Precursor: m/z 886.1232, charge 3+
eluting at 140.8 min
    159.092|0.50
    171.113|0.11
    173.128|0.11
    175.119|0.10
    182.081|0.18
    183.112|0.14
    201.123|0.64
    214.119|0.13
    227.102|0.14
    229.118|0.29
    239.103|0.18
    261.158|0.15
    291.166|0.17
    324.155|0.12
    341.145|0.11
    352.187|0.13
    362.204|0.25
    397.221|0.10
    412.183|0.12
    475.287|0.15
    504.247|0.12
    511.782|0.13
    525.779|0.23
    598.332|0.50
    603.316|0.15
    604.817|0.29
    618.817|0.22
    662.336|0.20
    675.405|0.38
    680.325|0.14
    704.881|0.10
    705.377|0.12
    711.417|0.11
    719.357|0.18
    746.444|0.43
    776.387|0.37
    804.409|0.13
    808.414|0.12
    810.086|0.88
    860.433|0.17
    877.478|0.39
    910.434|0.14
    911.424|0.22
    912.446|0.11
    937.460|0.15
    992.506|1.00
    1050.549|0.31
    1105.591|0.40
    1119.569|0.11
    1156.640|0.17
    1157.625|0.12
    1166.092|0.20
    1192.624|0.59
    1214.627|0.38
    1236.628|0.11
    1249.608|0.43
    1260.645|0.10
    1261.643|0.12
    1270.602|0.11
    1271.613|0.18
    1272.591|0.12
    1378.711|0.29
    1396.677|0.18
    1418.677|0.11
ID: EVPPELQDKEIWSIDMASLLAGSK
Confidence: confident
Elemental formula: C118H190N28O39S
Calculated monoisotopic mass: 2655.3466 Da
Matched intensity: 53%
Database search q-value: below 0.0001
Species: Aquifex aeolicus
Neutral mass: 2655.348 Da
Annotated peaks:
ion	m/z
y3	291.166
y4	362.204
y5	475.287
y7	675.405
y8	746.444
y9	877.478
y10	992.506
y11	1105.591
y12	1192.624
y13	1378.711
y21++	1166.092
y22++	1214.627
y22+++	810.086
b2	229.118
b13++	776.387
b11-H2O	1260.645
b11-NH3	1261.643
a2	201.123
internal PE	227.102
internal PPE	324.155
internal PPELQD	680.325
immonium W	159.092

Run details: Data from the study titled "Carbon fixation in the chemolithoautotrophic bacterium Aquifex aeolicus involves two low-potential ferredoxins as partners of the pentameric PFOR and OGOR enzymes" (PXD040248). Sample from Aquifex aeolicus. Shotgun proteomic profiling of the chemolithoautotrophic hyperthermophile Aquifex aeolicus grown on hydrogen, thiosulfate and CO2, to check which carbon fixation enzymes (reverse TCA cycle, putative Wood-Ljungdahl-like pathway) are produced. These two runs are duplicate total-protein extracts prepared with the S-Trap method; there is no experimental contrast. Conditions of this sample: strain: VF5; material: cells; medium: SME mineral medium with thiosulfate under H2/CO2; time: late exponential phase; extract: total protein extract (5% SDS), S-Trap digestion. The digest was prepared with trypsin. Peptides were fragmented with HCD and the spectra were recorded on Q Exactive.